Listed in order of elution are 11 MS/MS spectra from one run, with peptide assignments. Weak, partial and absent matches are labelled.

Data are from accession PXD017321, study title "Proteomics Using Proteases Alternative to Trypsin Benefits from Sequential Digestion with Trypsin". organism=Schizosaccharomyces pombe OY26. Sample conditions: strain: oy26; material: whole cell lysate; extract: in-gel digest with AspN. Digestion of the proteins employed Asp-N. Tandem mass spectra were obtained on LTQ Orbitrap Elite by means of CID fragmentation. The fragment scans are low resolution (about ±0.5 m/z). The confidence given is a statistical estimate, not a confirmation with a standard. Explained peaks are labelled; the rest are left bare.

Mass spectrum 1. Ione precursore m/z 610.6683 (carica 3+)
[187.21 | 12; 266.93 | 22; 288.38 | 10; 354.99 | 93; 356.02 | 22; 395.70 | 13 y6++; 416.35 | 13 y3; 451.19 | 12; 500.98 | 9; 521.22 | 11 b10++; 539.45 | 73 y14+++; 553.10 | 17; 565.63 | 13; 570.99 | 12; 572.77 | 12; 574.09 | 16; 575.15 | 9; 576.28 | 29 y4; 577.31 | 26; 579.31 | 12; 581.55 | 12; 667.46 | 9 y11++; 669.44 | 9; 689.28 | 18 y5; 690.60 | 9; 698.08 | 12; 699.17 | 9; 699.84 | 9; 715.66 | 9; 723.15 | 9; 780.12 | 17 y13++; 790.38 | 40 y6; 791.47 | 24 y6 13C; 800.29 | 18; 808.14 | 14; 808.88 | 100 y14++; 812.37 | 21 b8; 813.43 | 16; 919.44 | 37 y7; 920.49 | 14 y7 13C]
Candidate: TIGPKSNNVETLC[Carbamidomethyl]KLR - high, 99%
Monoisotopic mass: 1828.9829 Da
Protein match: Pyruvate kinase (pyk1, Q10208)
Protein's organism: Schizosaccharomyces pombe
Peptide ends: one end was not made by the enzyme

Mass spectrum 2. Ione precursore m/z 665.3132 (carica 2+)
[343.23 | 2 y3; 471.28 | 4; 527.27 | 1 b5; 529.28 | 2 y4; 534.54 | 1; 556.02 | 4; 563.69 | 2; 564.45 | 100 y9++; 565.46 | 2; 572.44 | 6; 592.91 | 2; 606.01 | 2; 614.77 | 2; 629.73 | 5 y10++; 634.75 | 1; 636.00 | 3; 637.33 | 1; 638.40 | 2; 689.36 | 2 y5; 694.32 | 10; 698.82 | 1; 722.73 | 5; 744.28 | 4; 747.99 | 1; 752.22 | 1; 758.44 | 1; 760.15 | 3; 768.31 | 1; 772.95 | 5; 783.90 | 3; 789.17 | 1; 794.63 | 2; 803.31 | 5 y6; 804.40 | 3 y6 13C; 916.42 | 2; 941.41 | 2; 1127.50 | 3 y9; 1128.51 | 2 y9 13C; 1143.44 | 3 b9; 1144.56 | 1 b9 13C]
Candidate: AMPNINC[Carbamidomethyl]WRPA - high, 99%
Monoisotopic mass: 1328.6118 Da
Protein match: Probable transketolase (SPBC2G5.05, Q9URM2)
Protein's organism: Schizosaccharomyces pombe
Peptide ends: one end was not made by the enzyme

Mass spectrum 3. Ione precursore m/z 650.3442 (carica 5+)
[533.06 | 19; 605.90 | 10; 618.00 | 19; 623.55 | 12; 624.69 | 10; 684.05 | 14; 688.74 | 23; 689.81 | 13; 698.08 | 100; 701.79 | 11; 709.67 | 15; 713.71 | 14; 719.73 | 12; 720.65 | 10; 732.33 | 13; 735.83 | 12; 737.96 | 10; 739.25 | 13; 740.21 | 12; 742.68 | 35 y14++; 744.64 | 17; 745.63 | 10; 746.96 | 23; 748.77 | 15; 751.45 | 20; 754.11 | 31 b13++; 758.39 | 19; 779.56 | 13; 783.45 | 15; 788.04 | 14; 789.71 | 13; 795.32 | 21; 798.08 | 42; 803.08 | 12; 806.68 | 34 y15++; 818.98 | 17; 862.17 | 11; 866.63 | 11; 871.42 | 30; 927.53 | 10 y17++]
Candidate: DRTKSLSFESQNLEQSLAKSISELKHATV picked at isotope +1 - low, 50%; else DRTKSLSFESQN[Deamidated]LEQSLAKSISELKHATV - very low, 20%; else DRTKSLSFESQ[Deamidated]NLEQSLAKSISELKHATV - very low, 10%

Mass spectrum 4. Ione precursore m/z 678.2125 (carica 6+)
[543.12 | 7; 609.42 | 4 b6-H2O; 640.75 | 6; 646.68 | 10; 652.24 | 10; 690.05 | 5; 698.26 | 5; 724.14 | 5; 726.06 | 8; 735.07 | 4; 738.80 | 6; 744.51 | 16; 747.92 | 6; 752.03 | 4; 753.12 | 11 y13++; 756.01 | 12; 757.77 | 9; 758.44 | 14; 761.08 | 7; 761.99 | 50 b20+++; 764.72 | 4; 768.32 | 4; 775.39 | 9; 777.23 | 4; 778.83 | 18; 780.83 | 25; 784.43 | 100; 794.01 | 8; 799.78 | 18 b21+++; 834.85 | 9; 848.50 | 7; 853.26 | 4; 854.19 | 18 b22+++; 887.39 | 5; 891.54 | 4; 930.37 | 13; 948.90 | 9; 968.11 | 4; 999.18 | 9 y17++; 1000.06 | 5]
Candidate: DIKAAKPKPENKLTYQQLTDLYVELSKKYPIVSIE picked at isotope +1 - fairly high, 85%
Monoisotopic mass: 4062.2293 Da
Protein match: Enolase 1-1 (eno101, P40370)
Protein's organism: Schizosaccharomyces pombe

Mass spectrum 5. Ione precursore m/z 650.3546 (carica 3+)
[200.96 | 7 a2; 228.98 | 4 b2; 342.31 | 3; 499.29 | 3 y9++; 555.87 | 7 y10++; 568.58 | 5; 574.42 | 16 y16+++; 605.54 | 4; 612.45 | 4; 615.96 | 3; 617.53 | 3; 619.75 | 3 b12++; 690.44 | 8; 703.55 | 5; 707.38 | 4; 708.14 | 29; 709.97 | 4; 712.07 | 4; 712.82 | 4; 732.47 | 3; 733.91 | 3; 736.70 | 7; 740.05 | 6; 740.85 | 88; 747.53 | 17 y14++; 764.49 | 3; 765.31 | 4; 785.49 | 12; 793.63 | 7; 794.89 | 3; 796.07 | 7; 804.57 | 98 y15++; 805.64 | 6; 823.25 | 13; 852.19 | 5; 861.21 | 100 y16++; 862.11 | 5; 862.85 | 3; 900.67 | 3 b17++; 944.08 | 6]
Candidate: DLINNLGVIAKSGTKQFM - high, 99%
Monoisotopic mass: 1948.0452 Da
Protein match: Heat shock protein 90 homolog (swo1, P41887)
Protein's organism: Schizosaccharomyces pombe
Peptide ends: one end was not made by the enzyme

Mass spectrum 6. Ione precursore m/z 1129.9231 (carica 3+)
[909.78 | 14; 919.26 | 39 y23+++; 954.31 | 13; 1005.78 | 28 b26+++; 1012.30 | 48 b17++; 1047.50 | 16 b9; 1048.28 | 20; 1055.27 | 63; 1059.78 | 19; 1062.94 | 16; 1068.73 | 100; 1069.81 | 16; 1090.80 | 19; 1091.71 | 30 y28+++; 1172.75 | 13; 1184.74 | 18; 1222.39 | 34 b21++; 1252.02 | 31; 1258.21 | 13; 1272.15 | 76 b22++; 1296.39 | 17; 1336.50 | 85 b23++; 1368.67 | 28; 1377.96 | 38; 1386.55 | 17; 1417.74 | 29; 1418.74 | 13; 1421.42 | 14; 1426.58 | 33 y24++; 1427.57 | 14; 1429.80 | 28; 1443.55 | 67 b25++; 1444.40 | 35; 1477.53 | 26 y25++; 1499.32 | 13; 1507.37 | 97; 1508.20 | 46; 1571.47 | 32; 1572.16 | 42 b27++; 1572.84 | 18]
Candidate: DTAFTPEERQKFEISSR[Deamidated]LPPIVETLQQQV - very low, 15%; else DTAFTPEERQKFEISSRLPPIVETLQQQV picked at isotope +1 - very low, 10%; else DTAFTPEER[Deamidated]QKFEISSRLPPIVETLQQQV - very low, 5%

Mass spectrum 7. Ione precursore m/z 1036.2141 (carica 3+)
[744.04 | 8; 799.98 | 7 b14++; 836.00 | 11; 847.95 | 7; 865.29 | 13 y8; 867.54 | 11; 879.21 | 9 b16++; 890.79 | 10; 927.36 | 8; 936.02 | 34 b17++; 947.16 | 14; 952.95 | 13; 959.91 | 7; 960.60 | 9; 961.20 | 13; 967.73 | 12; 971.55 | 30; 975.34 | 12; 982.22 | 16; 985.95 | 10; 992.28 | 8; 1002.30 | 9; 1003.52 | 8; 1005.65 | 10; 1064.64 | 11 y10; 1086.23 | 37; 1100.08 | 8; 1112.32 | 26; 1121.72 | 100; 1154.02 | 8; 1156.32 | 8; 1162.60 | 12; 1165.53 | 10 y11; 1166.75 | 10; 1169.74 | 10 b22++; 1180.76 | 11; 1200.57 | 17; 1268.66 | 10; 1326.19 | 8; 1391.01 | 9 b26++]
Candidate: DEDAIARKMKLLTIASLATQAPNNTLSYG picked at isotope +1 - fairly high, 90%
Monoisotopic mass: 3104.6176 Da
Protein match: Eukaryotic translation initiation factor 3 subunit M (eif3m, Q09722)
Protein's organism: Schizosaccharomyces pombe

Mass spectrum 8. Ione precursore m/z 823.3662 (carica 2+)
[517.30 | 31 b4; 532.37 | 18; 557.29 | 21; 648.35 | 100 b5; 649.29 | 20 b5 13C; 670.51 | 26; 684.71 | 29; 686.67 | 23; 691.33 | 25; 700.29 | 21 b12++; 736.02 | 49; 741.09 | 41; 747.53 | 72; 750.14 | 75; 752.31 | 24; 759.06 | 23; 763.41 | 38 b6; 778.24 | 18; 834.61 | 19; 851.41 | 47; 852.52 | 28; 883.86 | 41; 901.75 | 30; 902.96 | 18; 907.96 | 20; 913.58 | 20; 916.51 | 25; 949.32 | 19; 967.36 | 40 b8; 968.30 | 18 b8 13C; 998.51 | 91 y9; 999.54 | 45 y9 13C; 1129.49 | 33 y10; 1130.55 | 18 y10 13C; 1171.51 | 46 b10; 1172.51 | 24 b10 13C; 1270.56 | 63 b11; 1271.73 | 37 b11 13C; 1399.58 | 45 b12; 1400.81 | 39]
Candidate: DC[Carbamidomethyl]KLMN[Deamidated]GFGFVEVE - high, 99%
Monoisotopic mass: 1644.7164 Da
Protein match: Pre-mRNA-splicing factor srp2 (srp2, P78814)
Protein's organism: Schizosaccharomyces pombe

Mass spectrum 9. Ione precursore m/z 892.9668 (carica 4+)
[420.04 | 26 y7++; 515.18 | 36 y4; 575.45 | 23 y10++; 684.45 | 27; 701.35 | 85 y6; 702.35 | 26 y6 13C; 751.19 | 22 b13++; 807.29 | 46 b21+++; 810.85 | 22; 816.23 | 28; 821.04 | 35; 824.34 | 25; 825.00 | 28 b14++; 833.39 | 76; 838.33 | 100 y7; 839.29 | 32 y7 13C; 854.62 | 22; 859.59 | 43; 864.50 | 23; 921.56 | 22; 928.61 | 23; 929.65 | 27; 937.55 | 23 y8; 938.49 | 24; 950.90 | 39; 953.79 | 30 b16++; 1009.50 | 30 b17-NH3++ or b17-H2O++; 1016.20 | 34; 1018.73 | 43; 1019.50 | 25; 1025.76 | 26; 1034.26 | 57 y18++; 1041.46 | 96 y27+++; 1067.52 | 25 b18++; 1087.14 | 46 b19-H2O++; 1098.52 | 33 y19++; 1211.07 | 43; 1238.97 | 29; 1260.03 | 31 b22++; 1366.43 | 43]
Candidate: DAFIRKEISDVVKFQEEVGLDVLVHGEPERN picked at isotope +1 - fairly high, 85%
Monoisotopic mass: 3566.8369 Da
Protein match: Probable 5-methyltetrahydropteroyltriglutamate--homocysteine methyltransferase (met26, Q9UT19)
Protein's organism: Schizosaccharomyces pombe

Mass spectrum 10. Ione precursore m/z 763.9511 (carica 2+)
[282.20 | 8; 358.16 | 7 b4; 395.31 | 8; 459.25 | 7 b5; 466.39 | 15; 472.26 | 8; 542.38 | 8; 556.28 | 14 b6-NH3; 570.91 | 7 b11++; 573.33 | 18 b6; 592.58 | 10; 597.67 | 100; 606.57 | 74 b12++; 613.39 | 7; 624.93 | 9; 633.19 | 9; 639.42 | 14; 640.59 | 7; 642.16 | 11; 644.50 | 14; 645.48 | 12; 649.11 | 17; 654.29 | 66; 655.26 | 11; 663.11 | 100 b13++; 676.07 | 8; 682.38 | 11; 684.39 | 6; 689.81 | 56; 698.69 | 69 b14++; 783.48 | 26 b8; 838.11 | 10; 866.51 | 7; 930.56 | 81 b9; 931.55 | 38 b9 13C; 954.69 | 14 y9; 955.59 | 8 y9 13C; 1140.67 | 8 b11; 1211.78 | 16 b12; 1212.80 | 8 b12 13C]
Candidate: KASATNPLFPLAIAL - high, 99%
Monoisotopic mass: 1525.8868 Da
Protein match: Pyruvate kinase (pyk1, Q10208)
Protein's organism: Schizosaccharomyces pombe
Peptide ends: one end was not made by the enzyme

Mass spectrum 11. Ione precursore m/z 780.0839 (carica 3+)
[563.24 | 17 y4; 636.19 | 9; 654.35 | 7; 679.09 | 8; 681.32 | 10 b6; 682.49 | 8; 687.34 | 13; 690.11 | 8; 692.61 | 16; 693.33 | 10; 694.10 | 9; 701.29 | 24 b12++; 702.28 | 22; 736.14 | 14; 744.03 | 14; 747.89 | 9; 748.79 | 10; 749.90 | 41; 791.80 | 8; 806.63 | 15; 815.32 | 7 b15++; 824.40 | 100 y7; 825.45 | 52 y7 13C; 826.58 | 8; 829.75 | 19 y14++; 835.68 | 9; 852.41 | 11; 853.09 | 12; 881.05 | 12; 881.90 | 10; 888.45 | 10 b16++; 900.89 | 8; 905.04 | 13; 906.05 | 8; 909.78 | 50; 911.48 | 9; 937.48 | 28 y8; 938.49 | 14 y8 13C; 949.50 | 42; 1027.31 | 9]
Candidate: DLKQPVFMTNNLIGGFFQRL - fairly high, 90%
Monoisotopic mass: 2337.2304 Da
Protein match: Elongation factor 1-gamma (tef3, P40921)
Protein's organism: Schizosaccharomyces pombe
Peptide ends: one end was not made by the enzyme